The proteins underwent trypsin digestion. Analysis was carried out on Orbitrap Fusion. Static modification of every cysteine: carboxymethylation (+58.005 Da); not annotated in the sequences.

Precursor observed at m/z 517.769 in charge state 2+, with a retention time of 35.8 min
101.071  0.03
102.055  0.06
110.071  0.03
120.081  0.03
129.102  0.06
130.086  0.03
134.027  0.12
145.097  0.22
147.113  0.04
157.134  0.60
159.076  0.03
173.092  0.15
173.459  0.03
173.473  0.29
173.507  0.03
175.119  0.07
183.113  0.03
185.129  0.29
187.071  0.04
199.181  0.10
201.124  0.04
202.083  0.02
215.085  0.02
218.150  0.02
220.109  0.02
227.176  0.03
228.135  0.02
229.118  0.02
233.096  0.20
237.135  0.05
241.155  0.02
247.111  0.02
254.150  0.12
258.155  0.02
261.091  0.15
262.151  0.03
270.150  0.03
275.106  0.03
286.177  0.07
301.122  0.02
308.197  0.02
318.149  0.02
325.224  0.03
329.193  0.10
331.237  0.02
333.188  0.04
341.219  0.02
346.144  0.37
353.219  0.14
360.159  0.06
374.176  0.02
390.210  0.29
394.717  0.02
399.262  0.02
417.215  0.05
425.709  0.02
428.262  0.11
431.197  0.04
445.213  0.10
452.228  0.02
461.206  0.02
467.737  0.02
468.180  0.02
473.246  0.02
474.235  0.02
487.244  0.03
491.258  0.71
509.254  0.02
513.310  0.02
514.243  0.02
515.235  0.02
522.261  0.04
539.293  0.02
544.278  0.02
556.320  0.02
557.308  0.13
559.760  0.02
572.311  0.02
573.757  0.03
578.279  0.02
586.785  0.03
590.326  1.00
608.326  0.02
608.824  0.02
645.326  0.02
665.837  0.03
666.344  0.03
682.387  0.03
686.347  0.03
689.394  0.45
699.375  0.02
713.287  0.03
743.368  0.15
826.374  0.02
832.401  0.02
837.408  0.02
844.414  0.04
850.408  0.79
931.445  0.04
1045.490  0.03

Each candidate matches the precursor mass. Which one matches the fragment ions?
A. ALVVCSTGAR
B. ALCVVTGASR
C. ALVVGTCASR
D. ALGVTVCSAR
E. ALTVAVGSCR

Answer: B (ALCVVTGASR). How many b and y ions does each candidate match? 6 for A, 14 for B, 6 for C, 6 for D and 5 for E.

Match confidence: 99%
Assignments:
  157.134 a2
  159.076 int(TG)
  175.119 y1
  183.113 int(VT-H2O)
  185.129 b2
  201.124 int(VT)
  233.096 int(CV-CO)
  247.111 int(LC-CO)
  261.091 int(CV)
  262.151 y2
  275.106 int(LC)
  318.149 a3
  333.188 y3
  346.144 b3
  360.159 int(CVV)
  374.176 int(LCV)
  390.210 y4
  417.215 a4
  425.709 y8^2
  445.213 b4
  461.206 int(CVVT)
  473.246 y5-H2O
  474.235 y5-NH3
  491.258 y5
  509.254 parent-NH3^2
  544.278 b5
  572.311 y6-H2O
  590.326 y6
  645.326 b6
  689.394 y7
  832.401 y8-H2O
  850.408 y8